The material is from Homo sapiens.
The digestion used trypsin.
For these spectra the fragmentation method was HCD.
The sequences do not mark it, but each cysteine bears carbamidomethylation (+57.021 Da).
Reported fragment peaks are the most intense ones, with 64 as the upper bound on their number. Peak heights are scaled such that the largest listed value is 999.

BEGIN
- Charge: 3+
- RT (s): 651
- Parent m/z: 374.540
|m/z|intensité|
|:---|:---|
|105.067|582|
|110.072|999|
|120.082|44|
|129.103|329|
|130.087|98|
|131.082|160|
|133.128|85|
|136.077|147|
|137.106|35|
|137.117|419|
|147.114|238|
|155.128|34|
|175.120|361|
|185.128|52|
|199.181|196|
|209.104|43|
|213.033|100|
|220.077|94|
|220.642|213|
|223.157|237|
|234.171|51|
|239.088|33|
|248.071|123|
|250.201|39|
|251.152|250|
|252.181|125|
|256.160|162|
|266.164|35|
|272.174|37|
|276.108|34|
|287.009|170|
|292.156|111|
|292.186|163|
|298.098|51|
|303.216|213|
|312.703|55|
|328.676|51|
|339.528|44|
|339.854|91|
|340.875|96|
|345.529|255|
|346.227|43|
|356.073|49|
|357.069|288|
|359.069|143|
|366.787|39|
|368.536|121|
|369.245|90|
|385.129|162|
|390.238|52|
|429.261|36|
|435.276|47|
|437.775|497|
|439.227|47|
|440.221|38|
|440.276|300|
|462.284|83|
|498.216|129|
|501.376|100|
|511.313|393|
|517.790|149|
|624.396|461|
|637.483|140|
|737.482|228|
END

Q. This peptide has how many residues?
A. 9 residues.

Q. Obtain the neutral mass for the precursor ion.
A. 1120.598 Da, found by subtracting 1.00728 from the m/z and multiplying the difference by 3.

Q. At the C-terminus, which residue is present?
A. R (arginine).

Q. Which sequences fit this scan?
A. SCHLIAHKR (confidence 0.99)

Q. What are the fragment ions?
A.
110.072  imm. H
175.120  y1
185.128  int IA
209.104  int AH
220.077  a2
220.642  y3++
223.157  int HL-CO
248.071  b2
251.152  int HL
256.160  y4++
266.164  int HK
292.186  y7+++
298.098  int CH
303.216  y2
312.703  y5++
345.529  y8+++
368.536  precursor-H2O+++
369.245  y6++
385.129  b3
429.261  y7-NH3++
435.276  int HLIA
437.775  y7++
440.276  y3
498.216  b4
511.313  y4
517.790  y8++
624.396  y5
737.482  y6